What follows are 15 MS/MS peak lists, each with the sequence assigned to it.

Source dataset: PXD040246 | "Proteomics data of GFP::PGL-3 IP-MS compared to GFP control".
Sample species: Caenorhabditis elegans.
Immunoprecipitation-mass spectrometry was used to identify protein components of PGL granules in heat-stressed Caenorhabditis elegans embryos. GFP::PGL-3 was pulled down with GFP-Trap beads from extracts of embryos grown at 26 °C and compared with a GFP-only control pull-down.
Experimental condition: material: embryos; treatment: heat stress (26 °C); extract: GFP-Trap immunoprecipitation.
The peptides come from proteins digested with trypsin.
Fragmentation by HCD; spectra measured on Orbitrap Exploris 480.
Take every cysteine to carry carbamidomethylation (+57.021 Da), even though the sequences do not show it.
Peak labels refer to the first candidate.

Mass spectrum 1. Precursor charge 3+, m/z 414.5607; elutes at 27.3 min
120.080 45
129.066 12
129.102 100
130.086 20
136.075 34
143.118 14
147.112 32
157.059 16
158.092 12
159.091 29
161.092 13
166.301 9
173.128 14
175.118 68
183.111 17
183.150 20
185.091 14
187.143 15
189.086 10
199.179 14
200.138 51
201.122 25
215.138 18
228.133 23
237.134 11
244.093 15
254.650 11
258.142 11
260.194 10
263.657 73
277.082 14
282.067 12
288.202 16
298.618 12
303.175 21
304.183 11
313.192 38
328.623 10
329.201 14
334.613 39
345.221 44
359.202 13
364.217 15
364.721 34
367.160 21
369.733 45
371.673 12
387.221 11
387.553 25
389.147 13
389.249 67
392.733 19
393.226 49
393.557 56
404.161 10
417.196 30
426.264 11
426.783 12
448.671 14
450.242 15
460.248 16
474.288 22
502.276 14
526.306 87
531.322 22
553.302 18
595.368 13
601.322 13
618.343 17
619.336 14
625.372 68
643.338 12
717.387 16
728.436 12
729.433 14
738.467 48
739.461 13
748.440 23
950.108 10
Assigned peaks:
y1: 175.118
y2: 288.202
y3: 389.249
y4: 526.306
y4++: 263.657
y5: 625.372
y5++: 313.192
y6: 738.467
y6++: 369.733
b2: 277.082
y1-NH3: 158.092
y4-H2O++: 254.650
y5-H2O++: 304.183
y8-H2O++: 474.288
precursor-CH4SO+++: 393.226
precursor-CH4SO+++ M+1: 393.557
Proposed peptide: M[Oxidation]ENIIVHTIR
Confidence: 99%
PTMs: oxidation on M1
Molecular formula: C53H92N16O16S
Calculated mass: 1240.6598 Da
Error: +0.4 ppm
Intensity explained: 36%
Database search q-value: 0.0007
Protein match: mRNA transport homolog 4 (mtr-4, Q23223)
Protein positions: 80-89
Organism: Caenorhabditis elegans

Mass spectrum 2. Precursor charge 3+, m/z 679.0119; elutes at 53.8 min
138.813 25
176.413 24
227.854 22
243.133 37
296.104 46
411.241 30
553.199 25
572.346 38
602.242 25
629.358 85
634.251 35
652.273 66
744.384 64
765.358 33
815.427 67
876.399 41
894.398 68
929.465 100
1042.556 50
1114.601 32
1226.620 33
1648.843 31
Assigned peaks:
y6: 629.358
y7: 744.384
y8: 815.427
y9: 929.465
y10: 1042.556
b5: 553.199
b6: 652.273
b7: 765.358
b8: 894.398
b8-H2O: 876.399
a2: 296.104
int(LE): 243.133
Proposed peptide: CYGTAVLEVLNADGPSIQK
Confidence: 99%
PTMs: only the fixed ones
Molecular formula: C88H143N23O30S
Calculated mass: 2034.0092 Da
Error: +2.3 ppm
Intensity explained: 70%
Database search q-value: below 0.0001
Protein match: Ubiquitin carboxyl-terminal hydrolase 7 (math-33, Q7JKC3)
Protein positions: 111-129
Organism: Caenorhabditis elegans

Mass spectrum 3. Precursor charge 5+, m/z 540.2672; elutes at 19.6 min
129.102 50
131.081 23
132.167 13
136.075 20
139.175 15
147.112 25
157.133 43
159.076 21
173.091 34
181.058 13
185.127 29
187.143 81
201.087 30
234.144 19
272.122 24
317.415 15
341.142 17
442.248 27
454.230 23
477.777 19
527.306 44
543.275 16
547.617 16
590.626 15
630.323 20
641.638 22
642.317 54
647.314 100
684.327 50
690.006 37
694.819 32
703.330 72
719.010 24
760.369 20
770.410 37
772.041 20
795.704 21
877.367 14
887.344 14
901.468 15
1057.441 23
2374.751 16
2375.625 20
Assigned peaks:
y1: 147.112
y2: 234.144
y6: 642.317
y7: 770.410
y9++: 477.777
y10++: 527.306
y18+++: 647.314
y19+++: 690.006
y20+++: 719.010
b2: 185.127
b6: 543.275
y1-H2O: 129.102
b5-H2O: 454.230
a2: 157.133
int(AS-CO): 131.081
int(AS): 159.076
int(AE-CO): 173.091
int(AE): 201.087
int(AEA): 272.122
Proposed peptide: LAEASASQGNEARDEDVAIKAEHASK
Confidence: 90%
PTMs: none
Molecular formula: C110H181N35O44
Calculated mass: 2696.3002 Da
Error: -0.2 ppm
Intensity explained: 52%
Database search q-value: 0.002
Protein match: LIM zinc-binding domain-containing protein (tag-273, A0A061AD47)
Protein positions: 737-762
Organism: Caenorhabditis elegans

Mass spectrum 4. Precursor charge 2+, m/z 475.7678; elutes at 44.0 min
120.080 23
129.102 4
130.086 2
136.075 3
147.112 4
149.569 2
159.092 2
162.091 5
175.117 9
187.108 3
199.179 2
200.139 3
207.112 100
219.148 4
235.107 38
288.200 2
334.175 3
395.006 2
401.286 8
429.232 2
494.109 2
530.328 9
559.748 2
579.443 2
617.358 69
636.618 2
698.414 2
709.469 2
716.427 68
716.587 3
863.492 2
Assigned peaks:
y1: 175.117
y2: 288.200
y3: 401.286
y4: 530.328
y5: 617.358
y6: 716.427
y7: 863.492
b2: 235.107
b3: 334.175
y6-H2O: 698.414
a2: 207.112
int(VS): 187.108
int(VSEI): 429.232
immonium F: 120.080
Proposed peptide: SFVSEIIR
Confidence: 99%
PTMs: none
Molecular formula: C43H71N11O13
Calculated mass: 949.5233 Da
Error: -2.3 ppm
Intensity explained: 88%
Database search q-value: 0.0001
Protein match: SOSS complex subunit A homolog (ints-3, W6RQY9)
Protein positions: 775-782
Organism: Caenorhabditis elegans

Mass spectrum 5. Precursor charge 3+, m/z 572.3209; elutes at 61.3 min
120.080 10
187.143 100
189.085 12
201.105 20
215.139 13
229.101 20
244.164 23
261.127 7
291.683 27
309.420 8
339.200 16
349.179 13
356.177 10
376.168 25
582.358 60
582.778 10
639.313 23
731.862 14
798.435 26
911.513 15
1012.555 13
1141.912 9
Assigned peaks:
y2: 244.164
y5: 582.358
y5++: 291.683
y7: 798.435
y8: 911.513
y9: 1012.555
b2: 215.139
a2: 187.143
int(PM-CO): 201.105
int(PM): 229.101
int(PLQ): 339.200
int(PMF): 376.168
immonium F: 120.080
Proposed peptide: TIPMFLTISEPLQPK
Confidence: 90%
PTMs: none
Molecular formula: C80H131N17O22S
Calculated mass: 1713.9375 Da
Error: +1.9 ppm
Intensity explained: 78%
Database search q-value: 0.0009
Protein match: MMS19 nucleotide excision repair protein (mms-19, O76384)
Protein positions: 827-841
Organism: Caenorhabditis elegans

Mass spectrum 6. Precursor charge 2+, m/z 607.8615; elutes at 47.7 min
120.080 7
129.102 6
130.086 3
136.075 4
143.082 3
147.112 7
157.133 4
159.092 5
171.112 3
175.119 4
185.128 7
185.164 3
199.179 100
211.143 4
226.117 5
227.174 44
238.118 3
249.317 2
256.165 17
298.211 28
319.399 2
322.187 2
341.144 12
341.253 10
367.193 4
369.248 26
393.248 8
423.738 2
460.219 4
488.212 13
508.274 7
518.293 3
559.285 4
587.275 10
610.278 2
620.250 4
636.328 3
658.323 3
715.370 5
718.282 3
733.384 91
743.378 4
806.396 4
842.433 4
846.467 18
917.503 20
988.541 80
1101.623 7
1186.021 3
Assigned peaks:
y1: 147.112
y3: 393.248
y4: 508.274
y5: 636.328
y6: 733.384
y6++: 367.193
y7: 846.467
y7++: 423.738
y8: 917.503
y9: 988.541
y10: 1101.623
b2: 227.174
b3: 298.211
b4: 369.248
y1-H2O: 129.102
y1-NH3: 130.086
y6-H2O: 715.370
a2: 199.179
a4: 341.253
int(AA): 143.082
int(IA-CO): 157.133
int(IA): 185.128
int(LP): 211.143
int(PQ): 226.117
int(IAA): 256.165
int(PQD): 341.144
int(PQDF): 488.212
int(PQDFV): 587.275
immonium F: 120.080
Proposed peptide: IIAALPQDFVK
Confidence: 99%
PTMs: none
Molecular formula: C58H95N13O15
Calculated mass: 1213.7071 Da
Error: +1.1 ppm
Intensity explained: 90%
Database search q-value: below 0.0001
Protein match: Nuclear cap-binding protein subunit 1 (ncbp-1, O01763)
Protein positions: 469-479
Organism: Caenorhabditis elegans

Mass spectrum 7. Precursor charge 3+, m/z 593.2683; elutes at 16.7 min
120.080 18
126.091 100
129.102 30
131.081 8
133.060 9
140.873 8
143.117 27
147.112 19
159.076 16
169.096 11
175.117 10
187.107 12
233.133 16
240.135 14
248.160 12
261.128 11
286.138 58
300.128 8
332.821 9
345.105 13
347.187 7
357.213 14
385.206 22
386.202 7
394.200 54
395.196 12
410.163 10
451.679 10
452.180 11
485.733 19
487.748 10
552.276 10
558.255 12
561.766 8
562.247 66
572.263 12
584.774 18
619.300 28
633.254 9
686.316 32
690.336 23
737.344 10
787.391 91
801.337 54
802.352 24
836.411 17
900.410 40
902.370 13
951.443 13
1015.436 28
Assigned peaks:
y1: 147.112
y3: 347.187
y6: 619.300
y7: 690.336
y8: 787.391
y8++: 394.200
b2: 261.128
b6: 633.254
y1-H2O: 129.102
a2: 233.133
int(APA): 240.135
Proposed peptide: M[Oxidation]LAGDEEGTAPAGTNAEK
Confidence: 90%
PTMs: oxidation on M1
Molecular formula: C71H116N20O31S
Calculated mass: 1776.7836 Da
Error: -0.3 ppm
Intensity explained: 28%
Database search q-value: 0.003
Protein match: RNA helicase (sacy-1, Q9N5K1)
Protein positions: 574-591
Organism: Caenorhabditis elegans

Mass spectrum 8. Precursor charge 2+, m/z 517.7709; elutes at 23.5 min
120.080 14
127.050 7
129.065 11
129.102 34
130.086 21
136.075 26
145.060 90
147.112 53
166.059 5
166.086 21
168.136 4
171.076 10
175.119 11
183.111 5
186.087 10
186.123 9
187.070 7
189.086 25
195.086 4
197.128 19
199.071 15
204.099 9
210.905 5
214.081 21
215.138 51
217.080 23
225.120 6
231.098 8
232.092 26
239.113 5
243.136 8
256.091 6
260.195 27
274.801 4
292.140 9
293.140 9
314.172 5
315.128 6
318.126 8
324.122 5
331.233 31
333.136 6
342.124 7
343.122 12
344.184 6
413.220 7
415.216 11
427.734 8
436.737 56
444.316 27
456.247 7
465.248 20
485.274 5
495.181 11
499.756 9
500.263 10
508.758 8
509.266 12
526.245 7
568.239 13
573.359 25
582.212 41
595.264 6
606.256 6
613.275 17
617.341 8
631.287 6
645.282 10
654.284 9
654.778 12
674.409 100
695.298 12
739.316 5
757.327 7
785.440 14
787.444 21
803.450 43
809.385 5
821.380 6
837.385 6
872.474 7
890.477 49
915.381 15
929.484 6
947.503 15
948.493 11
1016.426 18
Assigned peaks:
y1: 147.112
y2: 260.195
y3: 331.233
y4: 444.316
y5: 573.359
y6: 674.409
y7: 803.450
y8: 890.477
y9: 947.503
b2: 145.060
b3: 232.092
y1-H2O: 129.102
y1-NH3: 130.086
y7-H2O: 785.440
y8-H2O: 872.474
y8-H2O++: 436.737
y9-H2O: 929.484
y9-H2O++: 465.248
b2-H2O: 127.050
b3-H2O: 214.081
b4-H2O: 343.122
b8-H2O: 757.327
a3: 204.099
precursor-H2O++: 508.758
int(SE-CO): 189.086
int(SE-H2O): 199.071
int(SE): 217.080
int(ET): 231.098
int(ELA): 314.172
int(SET): 318.126
int(TELA): 415.216
Proposed peptide: SGSETELALK
Confidence: 99%
PTMs: none
Molecular formula: C43H75N11O18
Calculated mass: 1033.5292 Da
Error: -1.8 ppm
Intensity explained: 57%
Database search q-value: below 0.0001
Protein match: Nuclear pore complex protein 14 (npp-14, Q17602)
Protein positions: 712-721
Organism: Caenorhabditis elegans

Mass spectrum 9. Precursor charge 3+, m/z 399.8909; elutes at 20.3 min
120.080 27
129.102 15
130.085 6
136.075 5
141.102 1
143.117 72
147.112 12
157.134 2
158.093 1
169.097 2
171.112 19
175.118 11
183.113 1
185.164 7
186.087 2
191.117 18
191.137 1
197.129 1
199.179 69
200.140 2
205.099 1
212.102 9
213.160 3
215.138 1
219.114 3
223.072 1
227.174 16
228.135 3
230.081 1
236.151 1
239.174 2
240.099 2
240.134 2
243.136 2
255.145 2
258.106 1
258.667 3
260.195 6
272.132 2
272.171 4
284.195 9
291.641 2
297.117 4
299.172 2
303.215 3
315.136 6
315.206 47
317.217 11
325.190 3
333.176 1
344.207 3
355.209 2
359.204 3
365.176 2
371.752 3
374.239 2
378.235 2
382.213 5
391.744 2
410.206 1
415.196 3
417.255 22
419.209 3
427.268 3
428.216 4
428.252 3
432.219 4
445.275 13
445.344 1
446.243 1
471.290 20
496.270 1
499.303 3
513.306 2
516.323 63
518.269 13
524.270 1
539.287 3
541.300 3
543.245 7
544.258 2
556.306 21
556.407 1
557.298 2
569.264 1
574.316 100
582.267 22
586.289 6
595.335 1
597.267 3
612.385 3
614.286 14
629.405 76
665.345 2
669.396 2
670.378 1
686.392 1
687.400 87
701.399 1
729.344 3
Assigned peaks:
y1: 147.112
y2: 260.195
y3: 374.239
y4: 471.290
y4++: 236.151
b3: 415.196
b4: 543.245
b4++: 272.132
b5: 614.286
y1-H2O: 129.102
y1-NH3: 130.085
b5-NH3: 597.267
a5: 586.289
Proposed peptide: REEQALPNIK
Confidence: 90%
PTMs: none
Molecular formula: C51H88N16O17
Calculated mass: 1196.6513 Da
Error: -0.4 ppm
Intensity explained: 10%
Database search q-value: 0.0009
Protein match: RNA helicase (ddx-19, Q22308)
Protein positions: 830-839
Organism: Caenorhabditis elegans

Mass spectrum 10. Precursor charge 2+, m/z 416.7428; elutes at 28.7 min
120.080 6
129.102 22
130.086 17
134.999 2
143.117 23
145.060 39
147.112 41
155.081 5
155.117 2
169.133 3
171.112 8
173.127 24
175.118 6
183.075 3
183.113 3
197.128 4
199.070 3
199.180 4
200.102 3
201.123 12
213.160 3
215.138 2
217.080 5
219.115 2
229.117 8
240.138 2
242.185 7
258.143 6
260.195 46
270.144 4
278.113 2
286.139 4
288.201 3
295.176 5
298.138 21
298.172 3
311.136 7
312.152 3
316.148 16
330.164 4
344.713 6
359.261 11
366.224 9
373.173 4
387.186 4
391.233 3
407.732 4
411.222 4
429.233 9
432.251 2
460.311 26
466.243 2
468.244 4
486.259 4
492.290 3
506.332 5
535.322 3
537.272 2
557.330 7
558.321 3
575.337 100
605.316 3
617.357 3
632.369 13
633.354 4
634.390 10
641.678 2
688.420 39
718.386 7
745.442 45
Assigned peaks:
y1: 147.112
y2: 260.195
y3: 359.261
y4: 460.311
y5: 575.337
y6: 688.420
y6++: 344.713
y7: 745.442
b2: 145.060
b3: 258.143
b4: 373.173
y1-H2O: 129.102
y1-NH3: 130.086
y2-H2O: 242.185
y5-H2O: 557.330
precursor-H2O++: 407.732
int(GI-CO): 143.117
int(GI): 171.112
int(TV-CO): 173.127
int(TV-H2O): 183.113
int(DT-H2O): 199.070
int(TV): 201.123
int(VL): 213.160
int(DT): 217.080
int(ID): 229.117
int(GID): 286.139
int(DTV-H2O): 298.138
int(IDT-H2O): 312.152
int(DTV): 316.148
int(IDT): 330.164
int(GIDT): 387.186
int(IDTV): 429.233
Proposed peptide: SGIDTVLK
Confidence: 99%
PTMs: none
Molecular formula: C36H65N9O13
Calculated mass: 831.4702 Da
Error: +1.0 ppm
Intensity explained: 78%
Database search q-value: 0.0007
Protein match: Cullin-5 (cul-5, Q23639)
Protein positions: 288-295
Organism: Caenorhabditis elegans

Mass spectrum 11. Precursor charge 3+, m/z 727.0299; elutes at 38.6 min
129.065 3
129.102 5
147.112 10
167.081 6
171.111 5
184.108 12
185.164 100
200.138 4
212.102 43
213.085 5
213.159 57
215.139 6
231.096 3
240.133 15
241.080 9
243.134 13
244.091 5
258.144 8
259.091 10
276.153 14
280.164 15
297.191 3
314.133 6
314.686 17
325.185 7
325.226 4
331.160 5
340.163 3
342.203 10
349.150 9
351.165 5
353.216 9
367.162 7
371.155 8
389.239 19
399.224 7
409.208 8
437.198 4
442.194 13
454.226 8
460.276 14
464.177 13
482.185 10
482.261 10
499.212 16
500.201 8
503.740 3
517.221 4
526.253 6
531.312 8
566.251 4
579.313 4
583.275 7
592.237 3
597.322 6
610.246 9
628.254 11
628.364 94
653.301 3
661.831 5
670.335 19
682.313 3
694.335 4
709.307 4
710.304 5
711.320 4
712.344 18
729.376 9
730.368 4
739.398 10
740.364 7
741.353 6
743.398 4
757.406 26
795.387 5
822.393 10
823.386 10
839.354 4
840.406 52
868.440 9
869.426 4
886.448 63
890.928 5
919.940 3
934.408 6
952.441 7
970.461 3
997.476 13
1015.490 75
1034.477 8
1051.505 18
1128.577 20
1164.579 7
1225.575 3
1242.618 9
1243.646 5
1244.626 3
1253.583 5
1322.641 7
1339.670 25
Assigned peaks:
y1: 147.112
y2: 276.153
y3: 389.239
y4: 460.276
y5: 531.312
y6: 628.364
y6++: 314.686
y7: 757.406
y8: 886.448
y9: 1015.490
y10: 1128.577
y11: 1242.618
y12: 1339.670
y12++: 670.335
y16++: 890.928
b2: 213.159
b3: 342.203
b4: 399.224
b6: 597.322
b7: 712.344
b8: 840.406
b10: 1051.505
b11: 1164.579
y1-H2O: 129.102
y2-H2O: 258.144
y7-H2O: 739.398
y8-H2O: 868.440
y8-NH3: 869.426
y9-H2O: 997.476
y12-NH3: 1322.641
y12-NH3++: 661.831
b6-H2O: 579.313
b7-H2O: 694.335
b8-H2O: 822.393
b8-NH3: 823.386
b10-NH3: 1034.477
a2: 185.164
int(PN-CO): 184.108
int(PN): 212.102
int(IE-CO): 215.139
int(EE-CO): 231.096
int(PAA): 240.133
int(EE-H2O): 241.080
int(IE): 243.134
int(DQ): 244.091
int(EE): 259.091
int(PTD): 314.133
int(PNI): 325.185
int(QPN): 340.163
int(PAAL): 353.216
int(GPTD): 371.155
int(PTDQ): 442.194
int(PNIE): 454.226
int(PAALE): 482.261
Proposed peptide: VIEGPTDQPNIEEEPAALEK
Confidence: 99%
PTMs: none
Molecular formula: C94H151N23O36
Calculated mass: 2178.0692 Da
Error: -0.6 ppm
Intensity explained: 78%
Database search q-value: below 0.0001
Protein match: Tyramine beta-hydroxylase (tbh-1, Q9XTQ6)
Protein positions: 237-256
Organism: Caenorhabditis elegans

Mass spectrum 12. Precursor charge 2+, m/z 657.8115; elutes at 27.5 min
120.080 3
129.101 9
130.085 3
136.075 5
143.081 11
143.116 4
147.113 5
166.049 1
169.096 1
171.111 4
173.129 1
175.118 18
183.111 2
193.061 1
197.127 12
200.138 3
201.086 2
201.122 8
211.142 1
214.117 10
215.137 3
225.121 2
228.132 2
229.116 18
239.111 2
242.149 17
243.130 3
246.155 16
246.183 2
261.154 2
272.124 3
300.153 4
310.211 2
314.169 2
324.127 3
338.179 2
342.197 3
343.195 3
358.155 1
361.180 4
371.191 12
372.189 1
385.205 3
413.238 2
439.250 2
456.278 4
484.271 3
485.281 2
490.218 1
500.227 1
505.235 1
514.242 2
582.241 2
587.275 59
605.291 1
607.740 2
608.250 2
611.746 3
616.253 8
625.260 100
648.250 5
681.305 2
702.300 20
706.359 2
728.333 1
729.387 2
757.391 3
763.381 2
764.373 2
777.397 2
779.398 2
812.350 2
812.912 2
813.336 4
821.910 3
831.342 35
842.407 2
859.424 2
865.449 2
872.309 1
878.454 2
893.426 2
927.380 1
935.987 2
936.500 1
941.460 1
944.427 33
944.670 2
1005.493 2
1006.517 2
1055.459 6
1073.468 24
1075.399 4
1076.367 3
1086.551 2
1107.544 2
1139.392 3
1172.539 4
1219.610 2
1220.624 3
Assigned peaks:
y1: 175.118
y2: 246.155
y3: 361.180
y4: 490.218
y5: 587.275
y6: 702.300
y7: 831.342
y8: 944.427
y9: 1073.468
y10: 1172.539
b2: 143.081
b3: 242.149
b4: 371.191
b5: 484.271
y7-H2O: 813.336
y9-H2O: 1055.459
a4: 343.195
a5: 456.278
int(AV-CO): 143.116
int(AV): 171.111
int(VE-CO): 201.122
int(EL-CO): 215.137
int(EL-H2O): 225.121
int(VE): 229.116
int(EL): 243.130
int(AVE): 300.153
int(VEL): 342.197
int(AVEL): 413.238
Proposed peptide: AAVELEDPEDAR
Confidence: 99%
PTMs: none
Molecular formula: C54H87N15O23
Calculated mass: 1313.6099 Da
Error: -1.1 ppm
Intensity explained: 54%
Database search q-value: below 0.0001
Protein match: Pre-mRNA-processing factor 6 (prp-6, Q9GRZ2)
Protein positions: 435-446
Organism: Caenorhabditis elegans

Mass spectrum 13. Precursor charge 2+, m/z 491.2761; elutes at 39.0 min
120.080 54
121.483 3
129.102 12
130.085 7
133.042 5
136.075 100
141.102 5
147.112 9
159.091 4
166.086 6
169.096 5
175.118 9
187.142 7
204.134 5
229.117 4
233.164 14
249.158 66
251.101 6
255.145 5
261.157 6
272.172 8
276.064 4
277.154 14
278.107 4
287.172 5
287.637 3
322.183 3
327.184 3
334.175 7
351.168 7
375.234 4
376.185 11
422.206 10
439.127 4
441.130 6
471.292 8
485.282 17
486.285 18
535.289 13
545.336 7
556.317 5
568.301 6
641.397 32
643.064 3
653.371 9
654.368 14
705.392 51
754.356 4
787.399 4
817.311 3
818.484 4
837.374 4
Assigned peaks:
y1: 147.112
y2: 204.134
y3: 351.168
y4: 422.206
y5: 535.289
y7: 705.392
y8: 818.484
b2: 277.154
b3: 334.175
y1-H2O: 129.102
y1-NH3: 130.085
y3-CH4SO: 287.172
y5-CH4SO: 471.292
y7-CH4SO: 641.397
a2: 249.158
immonium Y: 136.075
Proposed peptide: YLGLLAM[Oxidation]GK
Confidence: 99%
PTMs: oxidation on M7
Molecular formula: C45H76N10O12S
Calculated mass: 980.5365 Da
Error: +1.2 ppm
Intensity explained: 55%
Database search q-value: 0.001
Protein match: AP-3 complex subunit delta (apd-3, O16637)
Protein positions: 320-328
Organism: Caenorhabditis elegans

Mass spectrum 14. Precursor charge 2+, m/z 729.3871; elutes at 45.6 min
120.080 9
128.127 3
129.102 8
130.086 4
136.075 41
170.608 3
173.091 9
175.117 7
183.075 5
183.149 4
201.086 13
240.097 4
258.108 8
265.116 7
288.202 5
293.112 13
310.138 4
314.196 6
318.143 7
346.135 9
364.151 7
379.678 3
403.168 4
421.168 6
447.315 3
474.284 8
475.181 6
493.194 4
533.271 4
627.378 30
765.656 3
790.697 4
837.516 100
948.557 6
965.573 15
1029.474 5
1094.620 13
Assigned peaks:
y1: 175.117
y2: 288.202
y5: 627.378
y7: 837.516
y8: 965.573
y9: 1094.620
b2: 201.086
b3: 364.151
b4: 493.194
y8-NH3: 948.557
y8-H2O++: 474.284
b2-H2O: 183.075
b3-H2O: 346.135
b4-H2O: 475.181
a2: 173.091
int(EQ-H2O): 240.097
int(EQ): 258.108
int(YE-CO): 265.116
int(YE): 293.112
int(YEQ): 421.168
immonium Y: 136.075
Proposed peptide: EAYEQPIPLELR
Confidence: 99%
PTMs: none
Molecular formula: C66H104N16O21
Calculated mass: 1456.7562 Da
Error: +2.4 ppm
Intensity explained: 81%
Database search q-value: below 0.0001
Protein match: JmjC domain-containing protein (utx-1, A0A131MBT2)
Protein positions: 462-473
Organism: Caenorhabditis elegans

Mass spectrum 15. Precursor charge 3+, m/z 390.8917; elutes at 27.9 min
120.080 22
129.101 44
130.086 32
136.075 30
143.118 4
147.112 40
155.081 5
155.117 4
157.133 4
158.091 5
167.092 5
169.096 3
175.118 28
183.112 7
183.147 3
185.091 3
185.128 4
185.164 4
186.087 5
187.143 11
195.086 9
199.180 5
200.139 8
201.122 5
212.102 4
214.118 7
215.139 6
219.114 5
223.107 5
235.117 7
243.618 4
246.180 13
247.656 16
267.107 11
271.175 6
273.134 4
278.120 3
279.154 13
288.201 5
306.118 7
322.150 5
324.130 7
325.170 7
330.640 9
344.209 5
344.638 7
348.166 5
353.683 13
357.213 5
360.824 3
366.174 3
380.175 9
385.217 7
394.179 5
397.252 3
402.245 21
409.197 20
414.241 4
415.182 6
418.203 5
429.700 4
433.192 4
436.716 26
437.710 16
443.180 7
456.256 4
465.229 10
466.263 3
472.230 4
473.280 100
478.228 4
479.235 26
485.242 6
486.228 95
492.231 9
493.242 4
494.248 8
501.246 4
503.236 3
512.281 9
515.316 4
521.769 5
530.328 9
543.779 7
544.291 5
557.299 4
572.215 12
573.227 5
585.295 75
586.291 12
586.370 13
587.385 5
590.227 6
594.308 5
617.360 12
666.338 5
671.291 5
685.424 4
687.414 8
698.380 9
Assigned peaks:
y1: 175.118
y2: 288.201
y3: 402.245
y4: 473.280
y5: 586.370
b4: 486.228
b4++: 243.618
b5: 585.295
b6: 698.380
y1-NH3: 158.091
y2-NH3: 271.175
y4-NH3: 456.256
b2-NH3++: 120.080
a5: 557.299
Proposed peptide: VRDDVIANLR
Confidence: 99%
PTMs: none
Molecular formula: C49H87N17O16
Calculated mass: 1169.6517 Da
Error: +1.4 ppm
Intensity explained: 35%
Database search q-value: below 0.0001
Protein match: ATP-dependent helicase wrn-1 (wrn-1, Q19546)
Protein positions: 392-401
Organism: Caenorhabditis elegans